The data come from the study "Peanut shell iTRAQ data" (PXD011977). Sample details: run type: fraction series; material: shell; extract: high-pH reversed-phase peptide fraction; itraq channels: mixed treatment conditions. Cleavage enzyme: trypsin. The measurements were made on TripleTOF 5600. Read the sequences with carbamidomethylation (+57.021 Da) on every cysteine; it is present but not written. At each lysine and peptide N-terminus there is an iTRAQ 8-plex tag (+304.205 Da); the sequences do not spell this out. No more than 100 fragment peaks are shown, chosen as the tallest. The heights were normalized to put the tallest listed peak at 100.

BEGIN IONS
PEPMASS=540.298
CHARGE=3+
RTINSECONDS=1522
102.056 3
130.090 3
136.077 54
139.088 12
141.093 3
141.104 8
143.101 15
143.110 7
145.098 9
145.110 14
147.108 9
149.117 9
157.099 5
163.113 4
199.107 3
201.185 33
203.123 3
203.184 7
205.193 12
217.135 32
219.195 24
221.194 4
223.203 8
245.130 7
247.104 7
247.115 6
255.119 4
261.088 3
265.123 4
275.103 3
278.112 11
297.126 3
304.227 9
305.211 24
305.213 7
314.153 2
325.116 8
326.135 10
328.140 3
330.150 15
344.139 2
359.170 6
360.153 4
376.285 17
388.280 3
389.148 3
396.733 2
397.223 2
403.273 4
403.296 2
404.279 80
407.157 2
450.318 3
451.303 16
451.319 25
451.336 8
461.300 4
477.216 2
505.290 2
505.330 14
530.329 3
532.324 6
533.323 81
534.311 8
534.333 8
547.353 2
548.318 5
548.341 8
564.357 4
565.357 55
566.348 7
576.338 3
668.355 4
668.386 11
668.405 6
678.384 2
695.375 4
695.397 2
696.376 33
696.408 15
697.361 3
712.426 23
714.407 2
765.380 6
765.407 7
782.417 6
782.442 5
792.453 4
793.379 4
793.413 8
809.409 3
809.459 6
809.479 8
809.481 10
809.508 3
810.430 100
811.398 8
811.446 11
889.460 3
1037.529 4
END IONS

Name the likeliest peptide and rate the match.
1. VEYNPFNK (99%)

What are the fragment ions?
{"y1": 451.319, "y2": 565.357, "y3": 712.426, "y4": 809.481, "b1": 404.279, "b2": 533.323, "b3": 696.376, "b4": 810.430, "y2-H2O": 547.353, "y2-NH3": 548.341, "y3-NH3": 695.397, "y4-NH3": 792.453, "y4-NH3++": 396.733, "b3-H2O": 678.384, "b4-NH3": 793.413, "b5-H2O": 889.460, "b6-NH3": 1037.529, "a1": 376.285, "a2": 505.330, "a3": 668.386, "precursor-H2O+++": 534.311, "int(YN)": 278.112, "int(NPF)": 359.170, "int(EYN)": 407.157, "imm E": 102.056, "imm Y": 136.077, "tag ion": 305.211}

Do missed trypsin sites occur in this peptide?
Missed sites: 0.